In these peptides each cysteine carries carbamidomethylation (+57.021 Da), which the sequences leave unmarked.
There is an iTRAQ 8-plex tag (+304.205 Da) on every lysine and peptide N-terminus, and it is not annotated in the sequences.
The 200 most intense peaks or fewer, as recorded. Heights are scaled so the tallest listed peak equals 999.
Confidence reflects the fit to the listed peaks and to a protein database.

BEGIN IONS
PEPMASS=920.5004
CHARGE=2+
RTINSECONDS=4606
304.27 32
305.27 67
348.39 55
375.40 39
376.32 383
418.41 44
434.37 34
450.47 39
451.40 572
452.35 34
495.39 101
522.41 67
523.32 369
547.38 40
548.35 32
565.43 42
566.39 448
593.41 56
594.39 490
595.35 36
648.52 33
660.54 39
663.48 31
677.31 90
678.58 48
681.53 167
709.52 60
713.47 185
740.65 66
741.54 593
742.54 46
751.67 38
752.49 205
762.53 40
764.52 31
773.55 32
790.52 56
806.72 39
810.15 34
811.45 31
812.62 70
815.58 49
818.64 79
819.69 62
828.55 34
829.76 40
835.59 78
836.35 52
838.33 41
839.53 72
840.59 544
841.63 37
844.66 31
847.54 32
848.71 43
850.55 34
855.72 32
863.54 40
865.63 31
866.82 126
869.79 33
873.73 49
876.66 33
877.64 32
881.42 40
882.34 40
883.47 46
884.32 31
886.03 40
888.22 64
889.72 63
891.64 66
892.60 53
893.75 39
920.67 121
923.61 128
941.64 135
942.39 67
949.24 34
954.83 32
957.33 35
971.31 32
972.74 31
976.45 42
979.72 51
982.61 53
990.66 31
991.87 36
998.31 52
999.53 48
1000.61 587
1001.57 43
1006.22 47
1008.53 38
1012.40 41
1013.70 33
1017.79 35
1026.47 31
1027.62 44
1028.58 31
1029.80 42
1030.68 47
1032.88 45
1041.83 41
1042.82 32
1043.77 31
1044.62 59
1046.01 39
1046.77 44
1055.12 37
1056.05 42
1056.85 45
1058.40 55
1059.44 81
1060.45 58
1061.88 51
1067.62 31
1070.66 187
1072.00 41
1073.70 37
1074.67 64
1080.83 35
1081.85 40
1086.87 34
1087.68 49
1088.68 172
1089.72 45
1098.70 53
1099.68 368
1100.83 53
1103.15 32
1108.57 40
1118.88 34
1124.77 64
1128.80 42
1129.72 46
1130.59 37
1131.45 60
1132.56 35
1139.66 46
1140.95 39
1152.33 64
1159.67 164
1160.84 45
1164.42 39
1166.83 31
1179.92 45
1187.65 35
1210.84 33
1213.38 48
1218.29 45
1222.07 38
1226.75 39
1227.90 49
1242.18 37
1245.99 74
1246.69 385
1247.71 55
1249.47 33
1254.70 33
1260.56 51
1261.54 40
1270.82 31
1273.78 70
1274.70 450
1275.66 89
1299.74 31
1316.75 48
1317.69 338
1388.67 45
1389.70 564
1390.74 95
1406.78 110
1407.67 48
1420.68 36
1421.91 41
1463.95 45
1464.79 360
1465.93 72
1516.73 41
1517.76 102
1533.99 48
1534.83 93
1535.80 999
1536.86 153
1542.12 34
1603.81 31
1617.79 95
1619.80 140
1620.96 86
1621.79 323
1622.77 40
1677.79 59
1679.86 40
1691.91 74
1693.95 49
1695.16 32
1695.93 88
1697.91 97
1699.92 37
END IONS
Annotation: 451.40: y1 +K, 681.53: y3 +DD, 752.49: y4 +A, 1000.61: y6 +TF, 1099.68: y7 +V, 1246.69: y8 +F, 1317.69: y9 +A, 1464.79: y10 +F, 376.32: b1 +A, 523.32: b2 +F, 594.39: b3 +A, 741.54: b4 +F, 840.59: b5 +V, 941.64: b6 +T, 1088.68: b7 +F, 1159.67: b8 +A, 1274.70: b9 +D, 1389.70: b10 +D, 434.37: y1-NH3, 663.48: y3-H2O, 982.61: y6-H2O, 1299.74: y9-H2O, 923.61: b6-H2O, 1070.66: b7-H2O, 348.39: a1, 495.39: a2, 713.47: a4, 566.39: y2 or a3, 452.35: y1+i, 595.35: b3+i, 742.54: b4+i, 841.63: b5+i, 1001.57: y6+i, 1089.72: b7+i, 1100.83: y7+i, 1160.84: b8+i, 1247.71: y8+i, 1275.66: b9+i, 1390.74: b10+i, 1465.93: y10+i
Call: AFAFVTFADDK (0.90)
Mods: only the fixed ones | Molecular formula: C73[13C]14H130N18[15N]2O23 | Theoretical neutral mass: 1839.0028 Da | Precursor mass error: -9.0 ppm | Intensity explained: 49% | Protein: TAR DNA-binding protein 43 (Tardbp, A0A8I6GLU8)

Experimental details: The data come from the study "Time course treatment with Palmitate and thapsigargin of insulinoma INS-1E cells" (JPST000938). Sample organism: Rattus rattus. Sample conditions: material: INS-1E insulinoma cells; strain: INS-1E. enzyme=trypsin. The instrument in this experiment was LTQ Orbitrap Velos; ions were fragmented by CID. Fragments were measured at unit resolution, so match them within 0.5 m/z.